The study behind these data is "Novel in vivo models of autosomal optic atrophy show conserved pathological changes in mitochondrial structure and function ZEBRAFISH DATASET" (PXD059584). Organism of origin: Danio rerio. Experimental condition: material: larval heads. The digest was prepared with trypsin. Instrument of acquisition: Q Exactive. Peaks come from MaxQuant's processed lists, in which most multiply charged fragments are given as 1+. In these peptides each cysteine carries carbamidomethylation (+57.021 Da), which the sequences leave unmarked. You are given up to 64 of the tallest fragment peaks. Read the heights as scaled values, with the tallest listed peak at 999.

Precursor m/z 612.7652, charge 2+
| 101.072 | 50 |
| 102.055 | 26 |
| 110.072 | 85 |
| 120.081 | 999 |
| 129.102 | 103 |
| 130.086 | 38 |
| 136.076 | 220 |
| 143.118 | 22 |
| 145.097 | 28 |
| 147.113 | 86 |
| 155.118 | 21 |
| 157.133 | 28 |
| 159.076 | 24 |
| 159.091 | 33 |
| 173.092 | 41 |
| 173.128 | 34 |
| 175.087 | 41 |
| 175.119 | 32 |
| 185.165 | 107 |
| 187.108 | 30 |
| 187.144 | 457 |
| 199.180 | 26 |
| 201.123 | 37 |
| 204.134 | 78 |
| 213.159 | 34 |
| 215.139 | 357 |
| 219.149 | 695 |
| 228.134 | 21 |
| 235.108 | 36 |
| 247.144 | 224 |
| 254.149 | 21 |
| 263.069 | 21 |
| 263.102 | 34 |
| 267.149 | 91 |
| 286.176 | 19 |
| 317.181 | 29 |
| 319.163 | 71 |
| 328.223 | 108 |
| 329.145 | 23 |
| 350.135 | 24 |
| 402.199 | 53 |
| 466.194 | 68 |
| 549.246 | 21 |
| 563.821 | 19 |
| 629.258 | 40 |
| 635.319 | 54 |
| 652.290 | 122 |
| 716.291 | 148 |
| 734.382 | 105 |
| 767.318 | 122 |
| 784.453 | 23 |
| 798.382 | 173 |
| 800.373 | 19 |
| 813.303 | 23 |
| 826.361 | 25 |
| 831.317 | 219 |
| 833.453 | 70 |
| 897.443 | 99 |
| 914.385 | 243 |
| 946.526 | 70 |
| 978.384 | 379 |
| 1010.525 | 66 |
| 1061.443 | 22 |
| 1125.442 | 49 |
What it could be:
#1 VFFDSYM[+15.9949]DGK (prob. 99%)
Modified residues: oxidation on M7; Theoretical neutral mass: 1223.5169 Da; Precursor mass error: -0.8 ppm; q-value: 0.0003; Protein match: Glutathione S-transferase omega (gsto2, A0AB32T4I1); Taxon: Danio rerio; Order taken from the database: none
Fragment annotation: immonium F = 120.081, y1-H2O = 129.102, y1-NH3 = 130.086, immonium Y = 136.076, y1 = 147.113, y2-NH3 = 187.108, y2 = 204.134, a2 = 219.149, internal FD-CO = 235.108, b2 = 247.144, internal M[+15.9949]D = 263.069, internal FD = 263.102, y3 = 319.163, y6-NH3++ = 350.135, y4-CH4SO = 402.199, y4 = 466.194, y5 = 629.258, y6-CH4SO = 652.290, y6 = 716.291, y7-CH4SO = 767.318, y7-H2O = 813.303, y7 = 831.317, y8-CH4SO = 914.385, y8 = 978.384, y9 = 1125.442